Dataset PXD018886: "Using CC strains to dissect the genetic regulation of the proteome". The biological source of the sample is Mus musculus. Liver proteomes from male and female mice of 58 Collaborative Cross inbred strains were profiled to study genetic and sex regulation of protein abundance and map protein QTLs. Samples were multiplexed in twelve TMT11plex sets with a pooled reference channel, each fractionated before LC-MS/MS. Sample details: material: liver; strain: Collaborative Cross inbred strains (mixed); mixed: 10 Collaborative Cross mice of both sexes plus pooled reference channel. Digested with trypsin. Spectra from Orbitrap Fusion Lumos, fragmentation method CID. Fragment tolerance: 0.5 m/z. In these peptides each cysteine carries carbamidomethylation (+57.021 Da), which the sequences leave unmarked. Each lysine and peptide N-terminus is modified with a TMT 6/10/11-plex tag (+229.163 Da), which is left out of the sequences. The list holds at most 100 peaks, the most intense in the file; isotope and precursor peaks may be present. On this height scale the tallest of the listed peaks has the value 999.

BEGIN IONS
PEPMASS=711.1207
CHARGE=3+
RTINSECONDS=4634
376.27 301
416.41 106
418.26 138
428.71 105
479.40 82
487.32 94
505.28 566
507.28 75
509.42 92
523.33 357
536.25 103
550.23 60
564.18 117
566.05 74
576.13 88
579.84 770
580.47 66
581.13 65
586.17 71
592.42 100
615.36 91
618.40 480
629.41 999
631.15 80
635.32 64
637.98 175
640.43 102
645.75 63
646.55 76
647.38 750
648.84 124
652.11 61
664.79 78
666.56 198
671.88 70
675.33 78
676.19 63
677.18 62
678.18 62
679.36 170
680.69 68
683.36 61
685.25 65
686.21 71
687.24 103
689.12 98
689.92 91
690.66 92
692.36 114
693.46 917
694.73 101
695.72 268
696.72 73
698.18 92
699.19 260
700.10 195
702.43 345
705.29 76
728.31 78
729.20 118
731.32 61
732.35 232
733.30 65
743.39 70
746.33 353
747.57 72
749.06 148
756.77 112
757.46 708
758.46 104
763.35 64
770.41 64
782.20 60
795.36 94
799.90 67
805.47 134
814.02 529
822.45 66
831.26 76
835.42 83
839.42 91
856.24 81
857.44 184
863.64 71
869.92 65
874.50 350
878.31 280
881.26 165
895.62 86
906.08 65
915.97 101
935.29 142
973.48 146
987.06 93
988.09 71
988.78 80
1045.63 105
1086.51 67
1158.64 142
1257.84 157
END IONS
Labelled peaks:
- 376.27: y1 +K
- 505.28: y2 +E
- 618.40: y3 +L
- 746.33: y4 +Q
- 874.50: y5 +Q
- 973.48: y6 +V
- 648.84: y9++ +PIL
- 418.26: b3++ +KFT
- 1045.63: b5 +PI
- 523.33: b5++
- 579.84: b6++ +L
- 1257.84: b7 +V
- 629.41: b7++
- 693.46: b8++ +Q
- 757.46: b9++ +Q
- 814.02: b10++ +L
- 857.44: y5-NH3
- 487.32: y6++ or y2-H2O
Possible identities:
- KFTPILVQQLEK, 99%
Elemental formula: C92[13C]12H174N19[15N]3O24
Error: +0.8 ppm
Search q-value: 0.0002
From protein: Thioredoxin reductase 3 (Txnrd3, Q99MD6)
Taxon: Mus musculus
Measured neutral mass: 2130.340 Da
Residues whose order the peaks leave open: K1-T3, P4-I5